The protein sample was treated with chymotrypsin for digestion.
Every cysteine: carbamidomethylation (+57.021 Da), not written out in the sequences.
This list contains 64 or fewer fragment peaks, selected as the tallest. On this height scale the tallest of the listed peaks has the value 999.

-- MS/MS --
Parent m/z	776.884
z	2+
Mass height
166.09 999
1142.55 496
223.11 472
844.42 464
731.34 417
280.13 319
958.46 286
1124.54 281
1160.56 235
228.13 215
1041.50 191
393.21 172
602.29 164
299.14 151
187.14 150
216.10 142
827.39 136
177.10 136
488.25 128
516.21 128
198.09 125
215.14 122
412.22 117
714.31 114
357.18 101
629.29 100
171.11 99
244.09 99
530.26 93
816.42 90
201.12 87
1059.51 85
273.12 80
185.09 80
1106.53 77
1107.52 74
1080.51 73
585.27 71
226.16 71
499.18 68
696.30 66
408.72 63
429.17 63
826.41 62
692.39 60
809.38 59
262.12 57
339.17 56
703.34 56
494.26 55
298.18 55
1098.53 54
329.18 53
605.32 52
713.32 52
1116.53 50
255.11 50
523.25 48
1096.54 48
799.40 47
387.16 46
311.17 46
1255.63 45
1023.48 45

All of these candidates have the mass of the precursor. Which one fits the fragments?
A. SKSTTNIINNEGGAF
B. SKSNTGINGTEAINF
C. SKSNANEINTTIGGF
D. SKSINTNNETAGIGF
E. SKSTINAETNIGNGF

The answer is SKSNANEINTTIGGF, option C.

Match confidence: 99%
Peak identities: y1 = 166.09 | b11-H2O = 1142.55 | y2 = 223.11 | b8 = 844.42 | b7 = 731.34 | y3 = 280.13 | b9 = 958.46 | b11 = 1160.56 | int. IN = 228.13 | b10-H2O = 1041.50 | y4 = 393.21 | b6 = 602.29 | int. TI-CO = 187.14 | int. NT = 216.10 | b8-NH3 = 827.39 | b5 = 488.25 | int. NT-H2O = 198.09 | int. TI = 215.14 | b7-NH3 = 714.31 | int. NEI = 357.18 | int. IG = 171.11 | int. NE = 244.09 | b10(2+) = 530.26 | a8 = 816.42 | b10 = 1059.51 | int. SNA = 273.12 | b6-NH3 = 585.27 | int. NANE = 429.17 | b8-H2O = 826.41 | y3-H2O = 262.12 | int. NEI-H2O = 339.17 | a7 = 703.34 | y5 = 494.26 | int. INT = 329.18 | b7-H2O = 713.32 | int. SNA-H2O = 255.11 | int. SNAN = 387.16 | int. INT-H2O = 311.17 | b12-H2O = 1255.63